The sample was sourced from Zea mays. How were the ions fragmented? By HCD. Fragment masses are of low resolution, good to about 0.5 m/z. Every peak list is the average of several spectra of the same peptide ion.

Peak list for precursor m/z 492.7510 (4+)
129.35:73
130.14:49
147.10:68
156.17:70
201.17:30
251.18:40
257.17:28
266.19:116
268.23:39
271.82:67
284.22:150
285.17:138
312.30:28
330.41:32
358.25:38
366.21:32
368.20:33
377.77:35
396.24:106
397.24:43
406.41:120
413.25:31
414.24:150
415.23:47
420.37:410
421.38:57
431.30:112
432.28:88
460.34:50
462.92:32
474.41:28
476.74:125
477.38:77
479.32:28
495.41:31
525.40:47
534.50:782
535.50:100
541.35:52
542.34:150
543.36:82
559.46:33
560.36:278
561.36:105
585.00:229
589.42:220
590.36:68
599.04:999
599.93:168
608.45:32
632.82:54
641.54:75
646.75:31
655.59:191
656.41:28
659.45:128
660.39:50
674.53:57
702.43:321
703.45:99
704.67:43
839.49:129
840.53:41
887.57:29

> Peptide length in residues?
16 residues in total.

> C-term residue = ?
The residue is lysine (K).

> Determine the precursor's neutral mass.
1966.975 Da, the result of (m/z minus 1.00728) times 4.

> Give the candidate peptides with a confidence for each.
DRSTELHIDELVEFHK
Match probability: 0.99

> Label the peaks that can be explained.
147.10 → y1
266.19 → y2-H2O
284.22 → y2
414.24 → y3-NH3
415.23 → y3-NH3 M+1
420.37 → b7²⁺
431.30 → y3
460.34 → b4
476.74 → b8²⁺
534.50 → b9²⁺
542.34 → y4-H2O
560.36 → y4
589.42 → b5
590.36 → b5 M+1
599.04 → b10²⁺
655.59 → b11²⁺
659.45 → y5
660.39 → y5 M+1
702.43 → b6
703.45 → b6 M+1
839.49 → b7
840.53 → b7 M+1

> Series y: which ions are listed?
y1, y2, y3, y4 and y5.

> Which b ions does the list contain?
b4, b5, b6, b7, b8, b9, b10 and b11.

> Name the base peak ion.
m/z 599.04 is due to b10²⁺, that is, the first 10 residues (DRSTELHIDE), charge 2+.